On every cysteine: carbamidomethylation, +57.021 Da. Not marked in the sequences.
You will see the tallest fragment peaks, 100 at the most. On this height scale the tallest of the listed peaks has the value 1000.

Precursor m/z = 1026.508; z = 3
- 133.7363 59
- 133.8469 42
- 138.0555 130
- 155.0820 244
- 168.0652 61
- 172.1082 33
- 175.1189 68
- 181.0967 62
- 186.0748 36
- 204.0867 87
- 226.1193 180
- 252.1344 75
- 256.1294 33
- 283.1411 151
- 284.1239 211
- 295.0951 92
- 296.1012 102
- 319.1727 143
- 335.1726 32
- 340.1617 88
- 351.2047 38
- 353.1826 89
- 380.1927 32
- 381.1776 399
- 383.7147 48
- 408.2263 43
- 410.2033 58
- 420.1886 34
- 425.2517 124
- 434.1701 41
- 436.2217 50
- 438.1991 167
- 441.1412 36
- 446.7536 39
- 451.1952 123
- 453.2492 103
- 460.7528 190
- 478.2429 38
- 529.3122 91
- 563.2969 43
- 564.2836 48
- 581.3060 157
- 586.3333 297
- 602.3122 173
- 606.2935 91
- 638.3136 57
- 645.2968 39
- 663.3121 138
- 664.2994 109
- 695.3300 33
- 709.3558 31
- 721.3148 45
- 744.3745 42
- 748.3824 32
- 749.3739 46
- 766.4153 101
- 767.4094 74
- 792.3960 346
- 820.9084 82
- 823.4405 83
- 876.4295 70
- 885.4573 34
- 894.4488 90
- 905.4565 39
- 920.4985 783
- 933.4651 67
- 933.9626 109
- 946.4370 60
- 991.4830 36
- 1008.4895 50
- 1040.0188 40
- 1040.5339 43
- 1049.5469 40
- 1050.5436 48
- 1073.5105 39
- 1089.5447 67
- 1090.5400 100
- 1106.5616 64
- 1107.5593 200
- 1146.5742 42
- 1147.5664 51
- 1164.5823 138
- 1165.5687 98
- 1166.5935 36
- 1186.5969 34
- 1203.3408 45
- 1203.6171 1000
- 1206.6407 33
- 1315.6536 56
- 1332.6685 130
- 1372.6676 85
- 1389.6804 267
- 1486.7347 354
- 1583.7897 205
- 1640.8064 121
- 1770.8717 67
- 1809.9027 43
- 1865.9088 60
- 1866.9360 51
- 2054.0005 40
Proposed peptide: no confident match

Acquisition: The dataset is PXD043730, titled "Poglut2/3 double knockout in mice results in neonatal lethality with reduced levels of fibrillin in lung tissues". The biological source of the sample is Mus musculus. Protein cleavage by trypsin. Instrument: Q Exactive; fragmentation: HCD.